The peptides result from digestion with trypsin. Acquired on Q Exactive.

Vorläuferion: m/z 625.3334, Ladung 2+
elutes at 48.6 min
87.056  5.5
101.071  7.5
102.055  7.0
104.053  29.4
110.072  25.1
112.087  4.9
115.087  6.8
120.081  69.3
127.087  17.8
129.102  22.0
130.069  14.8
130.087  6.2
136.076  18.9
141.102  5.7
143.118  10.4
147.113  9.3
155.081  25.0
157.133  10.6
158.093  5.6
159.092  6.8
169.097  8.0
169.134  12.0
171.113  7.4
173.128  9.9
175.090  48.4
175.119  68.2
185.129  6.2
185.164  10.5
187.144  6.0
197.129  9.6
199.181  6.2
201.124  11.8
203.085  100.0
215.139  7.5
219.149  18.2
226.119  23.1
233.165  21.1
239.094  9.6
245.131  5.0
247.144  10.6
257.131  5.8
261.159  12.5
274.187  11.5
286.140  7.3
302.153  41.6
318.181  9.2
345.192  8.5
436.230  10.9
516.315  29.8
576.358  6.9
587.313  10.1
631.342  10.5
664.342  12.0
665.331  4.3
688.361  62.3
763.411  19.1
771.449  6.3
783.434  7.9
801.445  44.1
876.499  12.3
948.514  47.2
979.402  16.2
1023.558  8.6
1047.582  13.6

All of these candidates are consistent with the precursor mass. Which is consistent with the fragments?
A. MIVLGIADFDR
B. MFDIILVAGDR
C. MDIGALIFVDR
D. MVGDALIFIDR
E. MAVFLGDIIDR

Answer: E
A count of matched b and y ions gives 2 for A, 1 for B, 1 for C, 1 for D and 9 for E.

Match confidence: very strong, 99%
Marked peaks: y1 = 175.119; y4 = 516.315; y5 = 631.342; y6 = 688.361; y7 = 801.445; y8 = 948.514; y9 = 1047.582; b2 = 203.085; b3 = 302.153; y1-NH3 = 158.093; y7-H2O = 783.434; a2 = 175.090; internal-AV-CO = 143.118; internal-AV = 171.113; internal-VF-CO = 219.149; internal-FL-CO = 233.165; internal-VF = 247.144; internal-FL = 261.159; internal-LGD = 286.140; internal-AVF = 318.181; imm(M) = 104.053; imm(R-NH3) = 112.087; imm(F) = 120.081
Further peaks fit a co-eluting peptide: GPAFLVLDNFR/2 at m/z 624.84, with b2 = 155.081; b3 = 226.119; y3 = 436.230; y5 = 664.342; y6 = 763.411; y8 = 1023.558